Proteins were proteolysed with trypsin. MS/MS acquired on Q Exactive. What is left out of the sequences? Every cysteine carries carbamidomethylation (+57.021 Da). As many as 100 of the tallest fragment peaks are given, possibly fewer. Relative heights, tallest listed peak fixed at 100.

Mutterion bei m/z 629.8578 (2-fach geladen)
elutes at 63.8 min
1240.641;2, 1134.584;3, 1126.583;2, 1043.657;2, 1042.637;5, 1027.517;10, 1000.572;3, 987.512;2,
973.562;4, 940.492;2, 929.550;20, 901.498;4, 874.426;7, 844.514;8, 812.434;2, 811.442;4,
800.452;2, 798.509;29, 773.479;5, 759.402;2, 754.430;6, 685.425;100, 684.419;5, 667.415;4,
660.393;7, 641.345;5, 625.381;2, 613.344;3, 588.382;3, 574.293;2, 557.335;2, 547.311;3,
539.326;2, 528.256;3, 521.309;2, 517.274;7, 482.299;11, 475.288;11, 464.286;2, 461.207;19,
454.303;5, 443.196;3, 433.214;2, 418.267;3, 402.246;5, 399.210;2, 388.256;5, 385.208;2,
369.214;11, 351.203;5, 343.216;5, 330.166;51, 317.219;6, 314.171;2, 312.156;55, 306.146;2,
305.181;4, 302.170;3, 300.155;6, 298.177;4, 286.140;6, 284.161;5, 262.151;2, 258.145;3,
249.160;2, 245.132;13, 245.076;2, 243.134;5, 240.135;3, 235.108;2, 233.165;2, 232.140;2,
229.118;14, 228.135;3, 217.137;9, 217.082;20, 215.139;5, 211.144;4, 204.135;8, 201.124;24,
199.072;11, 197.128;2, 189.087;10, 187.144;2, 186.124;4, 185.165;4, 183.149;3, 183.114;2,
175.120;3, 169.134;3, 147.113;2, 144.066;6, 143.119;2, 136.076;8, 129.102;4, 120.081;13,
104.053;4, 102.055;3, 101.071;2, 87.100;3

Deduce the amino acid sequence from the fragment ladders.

The uncharged mass of the precursor at m/z 629.8578 (2+) is 1257.701 Da.

y-ion ladder, read starting at the C-terminus, from H2O plus a proton (19.018):
y1 147.113: +128.095 = K
y2 204.135: +57.022 = G
y3 317.219: +113.084 = L/I
y4 388.256: +71.037 = A
y5 475.288: +87.032 = S
y7 685.425: +210.137 = maybe L/I + P; order not shown
y8 798.509: +113.084 = L/I
y9 929.550: +131.041 = M
y10 1042.637: +113.087 = L/I
Going from the last y ion to the whole peptide (MH+): 216.07 = maybe D + T, or E + S; order not shown

b-ion series, N-terminus onward, starting at 1.007 (a proton):
b2 217.082: +216.075 = maybe D + T, or E + S; order not shown
b3 330.166: +113.084 = L/I
b4 461.207: +131.041 = M
b5 574.293: +113.086 = L/I

Partial sequence: [gap 216.075]LML[gap 210.137]SALGK. L is written for L/I.

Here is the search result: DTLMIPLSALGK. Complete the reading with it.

DT accounts for the 216.075 gap (calc. 216.075).
PL accounts for the 210.137 gap (calc. 210.137).
Its calculated mass is 1257.700 Da, and the precursor gives 1257.701.

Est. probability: 0.99
Peak identities: immonium M (104.053), y1-18 (129.102), y1 (147.113), internal LS-18 (183.114), internal IP-28 (183.149), y2-18 (186.124), internal TL-28 (187.144), a2 (189.087), internal TL-18 (197.128), b2-18 (199.072), internal LS (201.124), y2 (204.135), internal IP (211.144), internal TL (215.139), b2 (217.082), internal LM-28 (217.137), internal LM (245.132), internal PLS (298.177), a3 (302.170), b3-18 (312.156), y3 (317.219), b3 (330.166), y7^2 (343.216), internal PLSA (369.214), y4 (388.256), a4 (433.214), b4-18 (443.196), b4 (461.207), y5 (475.288), internal PLSAL (482.299), internal PLSALG (539.326), b5 (574.293), y7-18 (667.415), y7 (685.425), y8 (798.509), y9 (929.550), y10 (1042.637), y10 iso1 (1043.657)
Further peaks fit a co-eluting peptide: DLAAYLNVSEGELLHSR (3+), giving y1 (175.120), b2 (229.118), y2 (262.151), b3 (300.155), y3 (399.210), y5 (625.381), y6 (754.430), y7 (811.442), y8 (940.492), y9 (1027.517), y10 (1126.583), y11 (1240.641)